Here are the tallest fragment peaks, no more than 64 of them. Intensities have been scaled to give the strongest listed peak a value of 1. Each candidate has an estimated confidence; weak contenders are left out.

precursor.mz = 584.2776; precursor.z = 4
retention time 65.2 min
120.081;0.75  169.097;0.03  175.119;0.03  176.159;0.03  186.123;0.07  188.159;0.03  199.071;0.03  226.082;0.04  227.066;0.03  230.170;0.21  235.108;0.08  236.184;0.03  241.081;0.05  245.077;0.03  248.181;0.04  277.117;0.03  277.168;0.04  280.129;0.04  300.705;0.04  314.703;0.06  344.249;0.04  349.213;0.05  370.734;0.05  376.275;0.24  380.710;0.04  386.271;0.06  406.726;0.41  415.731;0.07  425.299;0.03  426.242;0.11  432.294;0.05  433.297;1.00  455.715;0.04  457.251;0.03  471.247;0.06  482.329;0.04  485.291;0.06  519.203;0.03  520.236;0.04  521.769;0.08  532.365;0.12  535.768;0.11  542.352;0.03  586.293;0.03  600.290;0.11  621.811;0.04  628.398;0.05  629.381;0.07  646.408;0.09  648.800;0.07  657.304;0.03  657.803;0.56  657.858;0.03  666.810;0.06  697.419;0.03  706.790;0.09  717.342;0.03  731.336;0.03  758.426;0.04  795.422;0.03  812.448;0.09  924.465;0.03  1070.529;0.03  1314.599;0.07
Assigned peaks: 120.081: imm(F), 227.066: internal DE-18, 230.170: tag ion, 245.077: internal DE, 277.117: internal FE, 314.703: b3^2, 349.213: b4-98^2, 376.275: y1, 386.271: b1, 406.726: b5-98^2, 433.297: y2, 455.715: b5^2, 471.247: b6-98^2, 482.329: b2-17, 520.236: b6^2, 532.365: y3, 535.768: b7-98^2, 600.290: b8-98^2, 628.398: b3, 629.381: y4-17, 646.408: y4, 657.803: b9-98^2, 697.419: b4-98, 706.790: b9^2, 731.336: b10-98^2, 758.426: y5-17, 812.448: b5-98, 1070.529: b7-98, 1314.599: b9-98
Peptide call: (+229.16)-RIES(+79.97)DEEEDFENVGK(+229.16) 99%
PTMs: a TMT 6/10/11-plex tag on the N-terminus, phosphorylation on S4 and a TMT 6/10/11-plex tag on K15; Bonds covered: 9 of 14; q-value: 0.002; Protein match: Remodeling and spacing factor 1 (RSF1, Q96T23)

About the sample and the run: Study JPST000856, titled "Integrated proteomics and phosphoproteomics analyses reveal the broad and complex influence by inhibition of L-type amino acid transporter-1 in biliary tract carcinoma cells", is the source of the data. The sample is from Homo sapiens. Conditions of this sample: strain: KKU-100; material: biliary tract cancer cells; extract: IMAC phosphopeptide enrichment. The peptides come from proteins digested with trypsin. Data acquired on Q Exactive.